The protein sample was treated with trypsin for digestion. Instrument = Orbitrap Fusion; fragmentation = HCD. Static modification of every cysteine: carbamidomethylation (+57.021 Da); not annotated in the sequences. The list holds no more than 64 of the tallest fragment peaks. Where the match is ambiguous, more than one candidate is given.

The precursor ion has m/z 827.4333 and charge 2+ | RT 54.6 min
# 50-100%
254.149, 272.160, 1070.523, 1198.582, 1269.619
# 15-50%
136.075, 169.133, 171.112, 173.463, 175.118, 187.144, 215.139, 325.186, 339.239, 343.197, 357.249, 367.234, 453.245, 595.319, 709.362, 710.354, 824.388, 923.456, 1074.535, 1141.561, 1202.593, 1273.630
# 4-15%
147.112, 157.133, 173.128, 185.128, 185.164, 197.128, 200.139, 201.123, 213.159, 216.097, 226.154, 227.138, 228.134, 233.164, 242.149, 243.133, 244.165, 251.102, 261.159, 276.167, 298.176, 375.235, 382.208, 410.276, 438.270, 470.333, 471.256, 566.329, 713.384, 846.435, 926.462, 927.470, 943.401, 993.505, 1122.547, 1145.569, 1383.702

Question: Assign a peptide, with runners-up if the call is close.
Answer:
#1 IGTIAGAFVDNGYVTR [very high]

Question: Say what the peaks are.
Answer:
  175.118 y1
  276.167 y2
  375.235 y3
  595.319 y5
  709.362 y6
  824.388 y7
  923.456 y8
  1070.523 y9
  1141.561 y10
  1198.582 y11
  1269.619 y12
  171.112 b2
  272.160 b3
  254.149 b3-H2O
  367.234 b4-H2O
  438.270 b5-H2O
  566.329 b7-H2O
  244.165 a3
  157.133 IA-CO internal
  173.128 VT-CO internal
  185.128 IA internal
  187.144 TI-CO internal
  197.128 TI-H2O internal
  201.123 VT internal
  215.139 TI internal
  242.149 IAG internal
  343.197 GTIA internal
  136.075 Y immonium